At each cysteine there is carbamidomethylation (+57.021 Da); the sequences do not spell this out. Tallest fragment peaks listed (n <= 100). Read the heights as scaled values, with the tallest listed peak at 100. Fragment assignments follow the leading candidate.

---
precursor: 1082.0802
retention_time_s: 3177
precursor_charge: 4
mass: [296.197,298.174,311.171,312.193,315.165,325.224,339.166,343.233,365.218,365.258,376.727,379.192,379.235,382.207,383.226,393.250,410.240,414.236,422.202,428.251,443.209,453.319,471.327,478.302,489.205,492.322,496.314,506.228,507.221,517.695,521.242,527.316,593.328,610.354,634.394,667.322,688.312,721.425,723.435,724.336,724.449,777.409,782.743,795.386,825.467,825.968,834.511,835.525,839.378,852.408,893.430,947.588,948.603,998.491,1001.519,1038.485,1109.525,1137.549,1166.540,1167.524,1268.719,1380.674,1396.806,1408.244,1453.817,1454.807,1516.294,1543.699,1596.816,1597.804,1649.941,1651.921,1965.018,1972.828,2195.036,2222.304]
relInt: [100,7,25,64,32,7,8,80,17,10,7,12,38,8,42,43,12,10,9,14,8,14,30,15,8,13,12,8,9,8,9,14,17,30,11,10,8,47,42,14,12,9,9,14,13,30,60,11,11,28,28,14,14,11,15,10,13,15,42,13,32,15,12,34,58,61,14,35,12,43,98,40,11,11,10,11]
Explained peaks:
m/z 343.233: y3+ +PVK
m/z 471.327: y4+ +K
m/z 634.394: y5+ +Y
m/z 721.425: y6+ +S
m/z 834.511: y7+ +L
m/z 947.588: y8+ +I
m/z 1268.719: y11+ +TGY
m/z 1396.806: y13+ +GA
m/z 1453.817: y14+ +G
m/z 1649.941: y16+ +PV
m/z 825.467: y16++
m/z 593.328: y17+++ +Q
m/z 1408.244: y26++
m/z 1596.816: y29++ +YDV
m/z 312.193: b3+ +TLP
m/z 325.224: y3-H2O+
m/z 453.319: y4-H2O+
m/z 393.250: b4-H2O+
m/z 296.197: internal VPV
m/z 311.171: internal PVGG
m/z 315.165: internal SLN
m/z 382.207: internal QPVG
m/z 383.226: internal PVVS
m/z 414.236: internal VSLN
m/z 428.251: internal SLNI
m/z 492.322: internal PVPVV
m/z 496.314: internal PVVSL
m/z 506.228: internal NIYD
m/z 610.354: internal PVVSLN
m/z 667.322: internal PTTMHV
Call: TLPVPVVSLNIYDVGPTTMHVQWQPVGGATGYILSYKPVK - 90%
Modified residues: none
Formula: C202H314N48O55S
Monoisotopic mass: 4324.2970 Da
Precursor error: -1.2 ppm
Intensity explained: 55%
Protein: Collagen alpha-1(XII) chain (COL12A1, Q99715)
Position in protein: 1472-1511
Taxon: Homo sapiens
Order taken from the database: T1-P3, V4-I11, Y12-V14, G15-W23, P25-V26, G28-A29, T30-Y32, P38-K40

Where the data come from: The sample originates from Homo sapiens. Sample details: health: Merkel cell carcinoma; material: extracellular vesicles (exosomes) from cell culture; strain: MCC26. The digestion used trypsin. Peptide fragmentation: HCD.